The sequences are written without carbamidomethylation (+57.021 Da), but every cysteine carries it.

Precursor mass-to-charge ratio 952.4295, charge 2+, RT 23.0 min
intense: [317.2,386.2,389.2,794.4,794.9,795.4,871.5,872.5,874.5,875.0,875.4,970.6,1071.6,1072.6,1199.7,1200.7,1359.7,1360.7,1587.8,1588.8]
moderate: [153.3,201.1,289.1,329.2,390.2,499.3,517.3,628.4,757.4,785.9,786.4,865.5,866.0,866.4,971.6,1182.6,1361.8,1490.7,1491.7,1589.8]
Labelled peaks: a3 (289.1) | b3 (317.2) | y3 (329.2) | y4 (386.2) | y5 (499.3) | a5 (517.3) | y6 (628.4) | y7 (757.4) | y14++ (794.4) | y15-H2O++ (865.5) | y8 (871.5) | y8 isotope (872.5) | y15++ (874.5) | y9 (970.6) | y9 isotope (971.6) | y10 (1071.6) | y10 isotope (1072.6) | y11-NH3 (1182.6) | y11 (1199.7) | y11 isotope (1200.7) | y12 (1359.7) | y12 isotope (1360.7) | y13 (1490.7) | y13 isotope (1491.7) | y14 (1587.8)
Best hit: GVCPMCQTVNEEIGGPR (0.99)
Modifications: only the fixed ones
Formula: C76H126N24O27S3
Monoisotopic mass: 1902.8386 Da
Backbone bonds with an ion: 13 of 16
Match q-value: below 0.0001
Organism: Nitrosopumilus maritimus
Neutral mass: 1902.844 Da

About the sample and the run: The sample analysed here came from Nitrosopumilus maritimus SCM1. Conditions of this sample: strain: SCM1; material: whole cells; medium: trace metal clean medium with 1 mM ammonia. Protease used: trypsin. Note that the instrument was Orbitrap Fusion. Fragment m/z values are accurate only to about 0.5.